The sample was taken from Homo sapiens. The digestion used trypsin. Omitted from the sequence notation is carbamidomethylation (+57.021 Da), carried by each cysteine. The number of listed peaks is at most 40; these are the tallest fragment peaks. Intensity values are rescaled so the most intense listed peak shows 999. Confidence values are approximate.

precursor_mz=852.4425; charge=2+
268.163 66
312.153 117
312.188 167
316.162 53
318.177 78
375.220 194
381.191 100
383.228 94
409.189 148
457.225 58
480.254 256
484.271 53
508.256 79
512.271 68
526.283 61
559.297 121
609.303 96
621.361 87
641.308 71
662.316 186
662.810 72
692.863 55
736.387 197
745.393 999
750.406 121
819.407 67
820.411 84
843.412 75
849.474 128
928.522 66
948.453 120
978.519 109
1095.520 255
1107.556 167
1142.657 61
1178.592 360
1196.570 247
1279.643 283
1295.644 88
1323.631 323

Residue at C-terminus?
K, lysine.

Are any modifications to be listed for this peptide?
No modification to report.

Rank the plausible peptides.
DVPLTAEEVEFVVEK [0.99]

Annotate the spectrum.
312.15 (b3); 375.22 (y3); 383.23 (internal-PLTA); 512.27 (internal-PLTAE); 526.28 (b5); 621.36 (y5); 736.39 (y13-H2O^2); 745.39 (y13^2); 750.41 (y6); 849.47 (y7); 978.52 (y8); 1107.56 (y9); 1178.59 (y10); 1279.64 (y11)
Apparently also in the isolation window: GFGFVTFESEDIVEK/2 at m/z 852.41, with 409.19 (b4); 508.26 (b5); 609.30 (b6); 819.41 (y7); 948.45 (y8); 1095.52 (y9); 1196.57 (y10); 1295.64 (y11)